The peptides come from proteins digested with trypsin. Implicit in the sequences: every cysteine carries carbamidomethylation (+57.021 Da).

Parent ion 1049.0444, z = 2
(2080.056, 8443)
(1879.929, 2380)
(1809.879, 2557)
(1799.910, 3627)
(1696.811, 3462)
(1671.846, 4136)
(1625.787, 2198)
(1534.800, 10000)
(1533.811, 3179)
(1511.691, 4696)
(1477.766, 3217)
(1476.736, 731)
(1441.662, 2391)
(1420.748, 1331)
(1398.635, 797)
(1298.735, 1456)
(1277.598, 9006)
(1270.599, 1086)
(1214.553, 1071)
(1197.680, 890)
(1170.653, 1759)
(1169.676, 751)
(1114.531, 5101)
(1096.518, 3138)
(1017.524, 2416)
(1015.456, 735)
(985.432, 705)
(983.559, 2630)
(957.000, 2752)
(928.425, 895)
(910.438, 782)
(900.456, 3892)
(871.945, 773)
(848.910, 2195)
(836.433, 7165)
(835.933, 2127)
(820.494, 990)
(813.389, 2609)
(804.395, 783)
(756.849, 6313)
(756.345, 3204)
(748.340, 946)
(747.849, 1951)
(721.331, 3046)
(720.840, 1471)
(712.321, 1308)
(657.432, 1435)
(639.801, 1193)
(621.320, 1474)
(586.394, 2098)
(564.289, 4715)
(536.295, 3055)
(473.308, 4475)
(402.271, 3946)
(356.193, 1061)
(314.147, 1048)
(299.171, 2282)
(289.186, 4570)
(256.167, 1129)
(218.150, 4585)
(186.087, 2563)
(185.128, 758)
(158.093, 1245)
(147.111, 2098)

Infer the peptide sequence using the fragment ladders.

The 2+ precursor ion, m/z 1049.0444, has neutral mass 2096.074 Da.

y series (read from the C-terminus; start 19.018, water plus a proton):
y1 147.111: +128.093 = K
y2 218.150: +71.039 = A
y3 289.186: +71.036 = A
y4 402.271: +113.085 = L/I
y5 473.308: +71.037 = A
y6 586.394: +113.086 = L/I
y7 657.432: +71.038 = A
y8 820.494: +163.062 = Y
y9 983.559: +163.065 = Y
y(n) 1533.811: +550.252 = a stretch of undetermined residues
Subtract the last y ion from the whole peptide (MH+): 563.27 = a stretch of undetermined residues

Here is the b series, read from the N-terminus and starting from a proton (1.007):
b2 186.087: +185.080 = possibly A + N, or G + Q
b3 299.171: +113.084 = L/I
b4 356.193: +57.022 = G
b6 564.289: +208.096 = possibly A + H
b7 621.320: +57.031 = G
b(n) 928.425: +307.105 = possibly C(+57.02) + F
b(n) 1015.456: +87.031 = S
b(n) 1114.531: +99.075 = V
b(n) 1277.598: +163.067 = Y
b(n) 1511.691: +234.093 = possibly A + Y, or F + S, or H + P
b(n) 1879.929: +368.238 = a stretch of undetermined residues
Mass difference, last b ion to MH+ minus H2O: 199.14 = possibly A + K

So far the sequence reads <gap 185.080>LG<gap 208.096>G<gap 307.105>SVYYALALAAK, with masses in place of the unread parts. L = Leu or Ile.

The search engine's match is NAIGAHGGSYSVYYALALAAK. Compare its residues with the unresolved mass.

Gap 185.080 -> NA (185.080)
Gap 208.096 -> AH (208.096)
Gap 307.105 -> GSY (307.117)
Its calculated mass is 2096.069 Da, and the precursor gives 2096.074.

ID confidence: 99%
Labelled peaks:
| m/z | ion |
|---|---|
| 147.111 | y(1) |
| 218.150 | y(2) |
| 289.186 | y(3) |
| 402.271 | y(4) |
| 473.308 | y(5) |
| 586.394 | y(6) |
| 657.432 | y(7) |
| 820.494 | y(8) |
| 983.559 | y(9) |
| 1533.811 | y(15) |
| 835.933 | y(16)²⁺ |
| 186.087 | b(2) |
| 299.171 | b(3) |
| 356.193 | b(4) |
| 564.289 | b(6) |
| 621.320 | b(7) |
| 928.425 | b(10) |
| 1015.456 | b(11) |
| 1114.531 | b(12) |
| 1277.598 | b(13) |
| 720.840 | b(14)²⁺ |
| 1511.691 | b(15) |
| 756.345 | b(15)²⁺ |
| 1879.929 | b(19) |
| 748.340 | b(9)-NH3 |
| 1096.518 | b(12)-H2O |
| 712.321 | b(14)-NH3²⁺ |
| 158.093 | a(2) |
| 536.295 | a(6) |
| 185.128 | internal AI |
| 256.167 | internal ALA |